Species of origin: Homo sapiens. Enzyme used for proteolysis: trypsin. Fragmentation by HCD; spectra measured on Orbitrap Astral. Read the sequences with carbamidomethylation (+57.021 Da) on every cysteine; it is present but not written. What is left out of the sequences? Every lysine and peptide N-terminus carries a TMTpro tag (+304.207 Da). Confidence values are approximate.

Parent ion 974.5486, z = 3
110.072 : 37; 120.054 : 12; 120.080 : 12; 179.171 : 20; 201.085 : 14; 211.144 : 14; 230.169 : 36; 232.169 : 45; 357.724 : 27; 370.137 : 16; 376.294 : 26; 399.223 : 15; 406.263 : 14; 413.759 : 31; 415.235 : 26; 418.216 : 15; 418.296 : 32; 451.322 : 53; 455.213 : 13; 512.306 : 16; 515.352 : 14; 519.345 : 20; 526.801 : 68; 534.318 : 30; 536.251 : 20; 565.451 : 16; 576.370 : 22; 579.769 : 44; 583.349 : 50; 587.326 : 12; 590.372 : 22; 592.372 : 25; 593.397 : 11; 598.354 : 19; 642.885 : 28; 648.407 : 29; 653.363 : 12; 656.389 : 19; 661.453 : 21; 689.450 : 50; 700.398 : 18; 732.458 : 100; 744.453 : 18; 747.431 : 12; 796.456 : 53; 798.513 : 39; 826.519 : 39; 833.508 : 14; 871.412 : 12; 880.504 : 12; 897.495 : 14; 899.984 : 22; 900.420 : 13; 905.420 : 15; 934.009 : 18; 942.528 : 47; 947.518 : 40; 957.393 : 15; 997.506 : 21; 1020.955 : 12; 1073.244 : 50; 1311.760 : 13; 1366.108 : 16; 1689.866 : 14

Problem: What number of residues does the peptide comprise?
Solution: It contains 21 residues.

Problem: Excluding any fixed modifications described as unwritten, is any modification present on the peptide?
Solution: Yes. To report: oxidation on M20.

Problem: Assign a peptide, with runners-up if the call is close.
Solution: GITLHPELFSIDNGLLTPTM(ox)K
Chance of being right: 99%

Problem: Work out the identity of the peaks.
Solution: 732.458 -> y4-CH4SO | 526.801 -> b7(2+) | 451.322 -> y1 | 796.456 -> y4 | 583.349 -> b8(2+) | 689.450 -> b4 | 947.518 -> b15-H2O(2+) | 826.519 -> b5 | 798.513 -> a5 | 110.072 -> Imm-H | 413.759 -> b5(2+) | 899.984 -> b14(2+) | 576.370 -> b3 | 661.453 -> a4 | 598.354 -> y2 | 700.398 -> b10(2+) | 833.508 -> y5-CH4SO | 897.495 -> y5 | 120.080 -> Imm-F

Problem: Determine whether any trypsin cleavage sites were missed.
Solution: Zero.

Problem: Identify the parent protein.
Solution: Long-chain-fatty-acid--CoA ligase 1 (ACSL1, P33121), residues 655 to 675.

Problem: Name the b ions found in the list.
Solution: b3, b4, b5, b7, b8, b10 and b14.

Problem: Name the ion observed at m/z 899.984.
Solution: It is b14(2+) at m/z 899.984: the first 14 residues (GITLHPELFSIDNG), charge 2+.